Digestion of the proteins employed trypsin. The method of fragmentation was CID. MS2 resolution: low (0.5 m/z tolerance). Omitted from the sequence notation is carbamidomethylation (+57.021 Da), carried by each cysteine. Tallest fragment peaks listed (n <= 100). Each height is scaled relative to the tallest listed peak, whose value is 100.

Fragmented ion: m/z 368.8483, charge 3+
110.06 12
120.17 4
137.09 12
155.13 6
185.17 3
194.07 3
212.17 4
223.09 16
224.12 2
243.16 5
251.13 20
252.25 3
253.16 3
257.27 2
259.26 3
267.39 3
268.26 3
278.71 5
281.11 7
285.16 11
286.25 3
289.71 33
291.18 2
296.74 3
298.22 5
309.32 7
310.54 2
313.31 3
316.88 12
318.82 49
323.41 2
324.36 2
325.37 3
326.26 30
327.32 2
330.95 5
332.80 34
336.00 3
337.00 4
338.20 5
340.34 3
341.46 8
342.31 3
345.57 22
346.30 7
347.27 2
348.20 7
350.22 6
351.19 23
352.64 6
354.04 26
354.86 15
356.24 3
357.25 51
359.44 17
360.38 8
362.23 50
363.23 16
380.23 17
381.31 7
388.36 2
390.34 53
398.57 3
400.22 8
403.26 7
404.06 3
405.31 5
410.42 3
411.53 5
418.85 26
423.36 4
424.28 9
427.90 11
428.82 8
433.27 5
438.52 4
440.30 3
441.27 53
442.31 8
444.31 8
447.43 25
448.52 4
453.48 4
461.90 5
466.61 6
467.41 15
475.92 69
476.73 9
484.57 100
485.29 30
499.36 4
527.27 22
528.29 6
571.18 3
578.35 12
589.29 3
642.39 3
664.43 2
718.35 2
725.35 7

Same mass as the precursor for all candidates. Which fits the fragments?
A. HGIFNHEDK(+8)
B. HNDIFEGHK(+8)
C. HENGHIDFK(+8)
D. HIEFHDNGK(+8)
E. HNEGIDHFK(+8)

D

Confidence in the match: 99%
Annotated peaks:
484.57	y8++
475.92	b8++
390.34	b6++
441.27	y4
362.23	b3-H2O
332.80	b5++
289.71	y5++
326.26	y3
418.85	y7-H2O++
447.43	b7++
527.27	b4
251.13	b2
380.23	b3
223.09	a2
110.06	imm H
578.35	y5
427.90	y7++
442.31	y4 isotope
725.35	y6
155.13	y1
528.29	b4 isotope
120.17	imm F
212.17	y2
664.43	b5